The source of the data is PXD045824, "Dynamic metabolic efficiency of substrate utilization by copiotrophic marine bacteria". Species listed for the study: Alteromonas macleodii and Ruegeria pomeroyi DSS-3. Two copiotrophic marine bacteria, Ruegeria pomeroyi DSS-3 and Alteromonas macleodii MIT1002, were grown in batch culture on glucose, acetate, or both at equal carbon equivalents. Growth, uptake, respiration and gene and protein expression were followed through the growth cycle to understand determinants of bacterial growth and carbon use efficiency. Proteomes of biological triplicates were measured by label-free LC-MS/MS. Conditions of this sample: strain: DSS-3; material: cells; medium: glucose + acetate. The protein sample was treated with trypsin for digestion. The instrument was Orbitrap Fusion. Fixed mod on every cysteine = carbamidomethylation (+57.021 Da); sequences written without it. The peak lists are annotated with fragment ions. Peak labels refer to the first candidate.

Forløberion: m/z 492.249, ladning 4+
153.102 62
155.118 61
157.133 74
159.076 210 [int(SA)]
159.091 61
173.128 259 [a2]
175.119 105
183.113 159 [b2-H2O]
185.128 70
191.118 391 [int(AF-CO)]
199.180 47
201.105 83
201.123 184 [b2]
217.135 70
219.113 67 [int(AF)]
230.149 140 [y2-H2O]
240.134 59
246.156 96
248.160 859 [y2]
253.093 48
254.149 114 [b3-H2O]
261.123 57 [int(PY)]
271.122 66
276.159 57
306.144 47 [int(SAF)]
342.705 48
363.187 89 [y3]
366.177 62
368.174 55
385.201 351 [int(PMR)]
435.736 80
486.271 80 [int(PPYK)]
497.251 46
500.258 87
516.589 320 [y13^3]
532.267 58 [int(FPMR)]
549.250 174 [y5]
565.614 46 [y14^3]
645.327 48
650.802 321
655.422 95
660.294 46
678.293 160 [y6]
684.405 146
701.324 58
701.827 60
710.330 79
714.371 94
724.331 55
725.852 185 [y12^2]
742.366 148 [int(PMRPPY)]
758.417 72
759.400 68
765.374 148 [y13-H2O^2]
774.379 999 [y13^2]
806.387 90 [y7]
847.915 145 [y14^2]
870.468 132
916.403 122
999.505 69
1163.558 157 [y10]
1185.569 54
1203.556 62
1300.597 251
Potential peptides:
#1 LSAFPMRPPYKEGEDTK (very high, 99%)
Chemical formula: C88H136N22O27S | Cleavages seen: 10 of 16 | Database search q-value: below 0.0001 | From protein: Carbamoyl phosphate synthase large chain (carB, Q5LUX9) | Neutral mass: 1964.967 Da